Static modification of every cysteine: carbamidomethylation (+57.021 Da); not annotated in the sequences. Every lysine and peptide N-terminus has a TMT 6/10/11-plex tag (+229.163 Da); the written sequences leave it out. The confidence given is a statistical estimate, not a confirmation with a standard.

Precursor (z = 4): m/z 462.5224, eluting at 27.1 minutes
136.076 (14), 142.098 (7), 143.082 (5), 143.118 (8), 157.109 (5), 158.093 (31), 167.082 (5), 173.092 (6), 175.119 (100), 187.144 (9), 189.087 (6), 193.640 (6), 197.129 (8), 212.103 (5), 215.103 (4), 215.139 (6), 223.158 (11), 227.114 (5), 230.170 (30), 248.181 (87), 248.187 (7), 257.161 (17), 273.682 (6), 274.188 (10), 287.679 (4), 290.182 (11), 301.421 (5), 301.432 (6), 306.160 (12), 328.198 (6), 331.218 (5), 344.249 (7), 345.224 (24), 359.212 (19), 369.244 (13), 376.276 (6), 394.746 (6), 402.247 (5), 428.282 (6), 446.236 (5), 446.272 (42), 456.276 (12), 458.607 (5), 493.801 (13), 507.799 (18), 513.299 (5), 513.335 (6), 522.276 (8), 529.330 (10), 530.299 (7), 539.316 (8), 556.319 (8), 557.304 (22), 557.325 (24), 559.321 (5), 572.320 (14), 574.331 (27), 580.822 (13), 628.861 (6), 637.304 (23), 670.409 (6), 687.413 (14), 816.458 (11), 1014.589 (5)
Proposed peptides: {"RSTITSREIQTAVR": "high"}
Modifications: only the fixed ones | Backbone bonds with an ion: 10 of 13 | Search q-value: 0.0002 | Order not shown by the fragments: S2-T3, I4-T5, S6-R7
Marked peaks: y1-H2O+ 157.109; y1-NH3+ 158.093; internal TA 173.092; y1+ 175.119; internal TI-CO 187.144; internal ST 189.087; b1++ 193.640; internal TI-H2O 197.129; internal TI 215.139; cleaved tag 230.170; y2-NH3+ 257.161; y2+ 274.188; b3++ 287.679; y3-NH3+ 328.198; y3+ 345.224; b5++ 394.746; y4+ 446.272; b2-NH3+ 456.276; b7-NH3++ 507.799; y9++ 530.299; y5-H2O+ 556.319; y5-NH3+ 557.304; b3-NH3+ 557.325; b8-NH3++ 572.320; y5+ 574.331; b9-NH3++ 628.861; b4-NH3+ 670.409; y6+ 687.413; y7+ 816.458; b7-NH3+ 1014.589

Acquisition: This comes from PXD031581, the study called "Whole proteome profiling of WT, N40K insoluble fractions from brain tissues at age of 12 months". Organism(s): Mus musculus. The sample: run type: fraction series; material: hippocampus; time: 12 months of age; extract: RIPA-insoluble fraction (8 M urea, 2% SDS); tmt mix: wild type and N40K transgenic; fraction: 35. Cleaved with trypsin. Instrument: Q Exactive HF (fragmentation by HCD).